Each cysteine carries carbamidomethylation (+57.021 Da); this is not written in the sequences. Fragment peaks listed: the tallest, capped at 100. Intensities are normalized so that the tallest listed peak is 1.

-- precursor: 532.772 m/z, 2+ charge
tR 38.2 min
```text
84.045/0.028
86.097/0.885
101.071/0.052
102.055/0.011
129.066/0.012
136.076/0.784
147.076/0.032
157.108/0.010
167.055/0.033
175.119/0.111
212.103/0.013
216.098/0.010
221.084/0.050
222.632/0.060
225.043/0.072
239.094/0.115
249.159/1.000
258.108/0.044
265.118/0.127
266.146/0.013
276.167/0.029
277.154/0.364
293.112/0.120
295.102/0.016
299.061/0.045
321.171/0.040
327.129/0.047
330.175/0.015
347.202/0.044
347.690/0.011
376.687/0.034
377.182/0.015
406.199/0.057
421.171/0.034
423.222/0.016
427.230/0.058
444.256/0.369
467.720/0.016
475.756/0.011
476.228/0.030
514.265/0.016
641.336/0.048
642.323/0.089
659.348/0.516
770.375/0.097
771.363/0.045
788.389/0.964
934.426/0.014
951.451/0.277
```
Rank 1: IYEQSPATR 0.99
Modified residues: none
Bonds covered: 8 of 8
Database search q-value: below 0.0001
Taxon: Pseudomonas aeruginosa
Neutral mass: 1063.529 Da
Assignments:
* 84.045 = imm(E-H2O)
* 86.097 = imm(L/I)
* 101.071 = imm(Q)
* 102.055 = imm(E)
* 136.076 = imm(Y)
* 157.108 = y1-H2O
* 175.119 = y1
* 216.098 = QS internal
* 222.632 = y4²⁺
* 249.159 = a2
* 258.108 = EQ internal
* 265.118 = YE-CO internal
* 266.146 = y5²⁺
* 276.167 = y2
* 277.154 = b2
* 293.112 = YE internal
* 321.171 = y6-H2O²⁺
* 330.175 = y6²⁺
* 347.202 = y3
* 406.199 = b3
* 421.171 = YEQ internal
* 427.230 = y4-NH3
* 444.256 = y4
* 467.720 = y8-NH3²⁺
* 476.228 = y8²⁺
* 514.265 = y5-NH3
* 641.336 = y6-H2O
* 642.323 = y6-NH3
* 659.348 = y6
* 770.375 = y7-H2O
* 771.363 = b7-H2O
* 788.389 = y7
* 934.426 = y8-NH3
* 951.451 = y8

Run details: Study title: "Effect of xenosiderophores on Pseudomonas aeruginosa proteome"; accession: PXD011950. The origin of the sample is Pseudomonas aeruginosa PAO1. The digestion used trypsin. Note that the instrument was Q Exactive.